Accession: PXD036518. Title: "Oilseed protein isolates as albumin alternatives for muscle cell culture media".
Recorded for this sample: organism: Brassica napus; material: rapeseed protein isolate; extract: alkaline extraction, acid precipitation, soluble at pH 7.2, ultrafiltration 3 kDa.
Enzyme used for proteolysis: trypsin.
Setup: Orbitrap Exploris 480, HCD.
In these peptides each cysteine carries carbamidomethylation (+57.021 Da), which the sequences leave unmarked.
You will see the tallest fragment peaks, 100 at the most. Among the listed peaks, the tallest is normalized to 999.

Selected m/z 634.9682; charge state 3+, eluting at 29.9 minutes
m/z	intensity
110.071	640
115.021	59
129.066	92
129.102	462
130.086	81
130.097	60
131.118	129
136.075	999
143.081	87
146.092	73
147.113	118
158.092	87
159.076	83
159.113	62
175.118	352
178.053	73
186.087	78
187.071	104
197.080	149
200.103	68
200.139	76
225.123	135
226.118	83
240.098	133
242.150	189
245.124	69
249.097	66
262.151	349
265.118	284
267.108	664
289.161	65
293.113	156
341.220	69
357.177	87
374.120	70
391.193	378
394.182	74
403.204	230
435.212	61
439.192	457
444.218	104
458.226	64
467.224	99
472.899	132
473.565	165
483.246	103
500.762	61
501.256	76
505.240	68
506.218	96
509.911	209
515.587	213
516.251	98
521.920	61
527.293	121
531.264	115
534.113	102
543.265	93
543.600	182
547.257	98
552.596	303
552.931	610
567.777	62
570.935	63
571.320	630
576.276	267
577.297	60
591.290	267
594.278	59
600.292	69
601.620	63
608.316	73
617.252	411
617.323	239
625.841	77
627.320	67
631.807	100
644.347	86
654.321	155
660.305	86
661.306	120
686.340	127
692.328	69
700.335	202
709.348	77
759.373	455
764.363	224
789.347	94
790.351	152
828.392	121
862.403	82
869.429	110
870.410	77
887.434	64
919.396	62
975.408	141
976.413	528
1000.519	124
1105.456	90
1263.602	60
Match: YGQHNIGVHQQHQQAAS, probability 98%
Modified residues: none | Calculated mass: 1901.8881 Da | Precursor mass error: -2.8 ppm | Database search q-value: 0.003 | From protein: Oleosin (S5, C3S7F6) | Location: 133-149 | Species: Brassica napus | Precursor neutral mass: 1901.883 Da | Order taken from the database: G2-H4, N5-I6, G7-V8, H9-Q10, A15-S17
Annotated peaks: 110.071 is immonium H, 136.075 is immonium Y, 159.076 is y2-H2O, 357.177 is b6^2, 435.212 is b8^2, 567.777 is b10^2, 631.807 is b11^2, 700.335 is b12^2, 709.348 is y13^2, 764.363 is b13^2, 828.392 is b14^2, 869.429 is b8, 870.410 is y16^2